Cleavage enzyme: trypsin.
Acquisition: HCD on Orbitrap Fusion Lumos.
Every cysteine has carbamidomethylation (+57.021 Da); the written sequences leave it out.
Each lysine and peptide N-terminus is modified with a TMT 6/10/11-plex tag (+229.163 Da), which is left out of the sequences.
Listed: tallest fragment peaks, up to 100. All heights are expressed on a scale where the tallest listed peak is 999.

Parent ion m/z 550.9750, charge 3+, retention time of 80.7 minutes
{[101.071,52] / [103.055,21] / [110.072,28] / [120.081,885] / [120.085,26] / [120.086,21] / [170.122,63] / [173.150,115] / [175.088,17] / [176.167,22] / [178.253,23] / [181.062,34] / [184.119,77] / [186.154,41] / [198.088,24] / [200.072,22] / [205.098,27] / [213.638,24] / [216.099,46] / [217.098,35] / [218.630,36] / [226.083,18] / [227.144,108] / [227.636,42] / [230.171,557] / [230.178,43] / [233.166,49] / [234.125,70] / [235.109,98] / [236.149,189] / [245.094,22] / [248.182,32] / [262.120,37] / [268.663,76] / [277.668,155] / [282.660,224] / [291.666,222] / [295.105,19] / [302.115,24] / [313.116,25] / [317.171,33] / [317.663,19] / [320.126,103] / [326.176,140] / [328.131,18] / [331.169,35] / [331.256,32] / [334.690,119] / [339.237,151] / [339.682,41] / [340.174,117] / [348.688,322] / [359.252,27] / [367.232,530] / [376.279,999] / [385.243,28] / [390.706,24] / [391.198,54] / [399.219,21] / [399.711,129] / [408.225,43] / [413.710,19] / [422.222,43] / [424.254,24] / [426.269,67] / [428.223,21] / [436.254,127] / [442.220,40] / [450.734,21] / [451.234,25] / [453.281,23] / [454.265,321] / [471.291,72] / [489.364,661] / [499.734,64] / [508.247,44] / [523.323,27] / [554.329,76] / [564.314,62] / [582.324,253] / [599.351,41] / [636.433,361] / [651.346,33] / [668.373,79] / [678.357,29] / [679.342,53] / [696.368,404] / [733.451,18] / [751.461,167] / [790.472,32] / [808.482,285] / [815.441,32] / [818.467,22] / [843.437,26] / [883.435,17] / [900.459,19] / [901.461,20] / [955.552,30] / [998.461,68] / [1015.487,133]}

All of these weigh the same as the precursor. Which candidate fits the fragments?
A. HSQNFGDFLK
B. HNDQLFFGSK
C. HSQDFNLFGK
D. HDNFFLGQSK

HSQNFGDFLK, listed as A. b and y ions matched: 20 for A, 3 for B, 7 for C and 3 for D.

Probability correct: 99%
Interpreted peaks: 101.071 imm Q | 110.072 imm H | 120.081 imm F | 184.119 b1^2 | 198.088 int SQ-18 | 205.098 int FG | 216.099 int SQ | 218.630 b2-18^2 | 227.636 b2^2 | 230.171 cleaved tag | 234.125 int NF-28 | 262.120 int NF | 282.660 b3-18^2 | 291.666 b3^2 | 320.126 int FGD | 339.237 a1 | 339.682 b4-18^2 | 340.174 b4-17^2 | 348.688 b4^2 | 359.252 y1-17 | 367.232 b1 | 376.279 y1 | 413.710 b5-17^2 | 422.222 b5^2 | 426.269 a2 | 436.254 b2-18 | 442.220 b6-17^2 | 450.734 b6^2 | 454.265 b2 | 489.364 y2 | 499.734 b7-17^2 | 508.247 b7^2 | 554.329 a3 | 564.314 b3-18 | 582.324 b3 | 636.433 y3 | 668.373 a4 | 678.357 b4-18 | 679.342 b4-17 | 696.368 b4 | 733.451 y4-18 | 751.461 y4 | 790.472 y5-18 | 808.482 y5 | 815.441 a5 | 843.437 b5 | 883.435 b6-17 | 900.459 b6 | 901.461 b6 isotope | 955.552 y6 | 998.461 b7-17 | 1015.487 b7